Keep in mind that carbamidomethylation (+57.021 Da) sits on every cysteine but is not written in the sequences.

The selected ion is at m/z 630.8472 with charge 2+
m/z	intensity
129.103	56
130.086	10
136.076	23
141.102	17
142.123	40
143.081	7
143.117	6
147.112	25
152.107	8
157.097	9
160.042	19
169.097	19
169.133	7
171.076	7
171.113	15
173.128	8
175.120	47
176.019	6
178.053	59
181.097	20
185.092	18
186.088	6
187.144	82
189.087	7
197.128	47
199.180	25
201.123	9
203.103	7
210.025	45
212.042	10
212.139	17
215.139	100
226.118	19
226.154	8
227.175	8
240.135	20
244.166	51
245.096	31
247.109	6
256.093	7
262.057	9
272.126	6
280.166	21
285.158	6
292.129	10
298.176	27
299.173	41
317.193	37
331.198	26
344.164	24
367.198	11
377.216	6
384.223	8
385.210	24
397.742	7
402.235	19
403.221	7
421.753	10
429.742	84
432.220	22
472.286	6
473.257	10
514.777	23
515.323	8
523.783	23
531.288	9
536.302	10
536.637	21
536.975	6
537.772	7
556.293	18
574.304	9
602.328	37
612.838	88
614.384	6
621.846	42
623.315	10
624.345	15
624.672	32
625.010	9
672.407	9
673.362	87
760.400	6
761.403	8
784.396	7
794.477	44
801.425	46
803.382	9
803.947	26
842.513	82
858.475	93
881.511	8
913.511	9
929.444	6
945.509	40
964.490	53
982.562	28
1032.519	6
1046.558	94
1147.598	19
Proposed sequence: ITTSPM(+15.99)VIASPK
ID confidence: near certain
Mods: oxidation on M6
Molecular formula: C55H97N13O18S
Calculated mass: 1259.6795 Da
Explained intensity: 44%
Backbone bonds with an ion: 10 of 11
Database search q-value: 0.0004
From protein: RCR-type E3 ubiquitin transferase (DDB_G0284853, Q54P29)
Protein positions: 3185-3196
Ion assignments: y1-H2O+ 129.103, y1-NH3+ 130.086, y1+ 147.112, a2+ 187.144, b2-H2O+ 197.128, b2+ 215.139, y2-H2O+ 226.154, y2+ 244.166, b3-H2O+ 298.176, y3+ 331.198, internal-PM(+15.99)V 344.164, y4-H2O+ 384.223, b4-H2O+ 385.210, y8-CH4SO++ 397.742, y4+ 402.235, b4+ 403.221, y8++ 429.742, y9++ 473.257, y10-H2O++ 514.777, y5+ 515.323, y10++ 523.783, y11++ 574.304, y6+ 614.384, parent-H2O++ 621.846, y8-CH4SO+ 794.477, y8+ 858.475, y9-CH4SO+ 881.511, y9+ 945.509, y10-CH4SO+ 982.562, y10+ 1046.558, y11+ 1147.598

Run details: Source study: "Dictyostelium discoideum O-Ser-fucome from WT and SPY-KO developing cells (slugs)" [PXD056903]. This one is from Dictyostelium discoideum. The protein sample was treated with trypsin for digestion. Acquisition: HCD on Q Exactive Plus.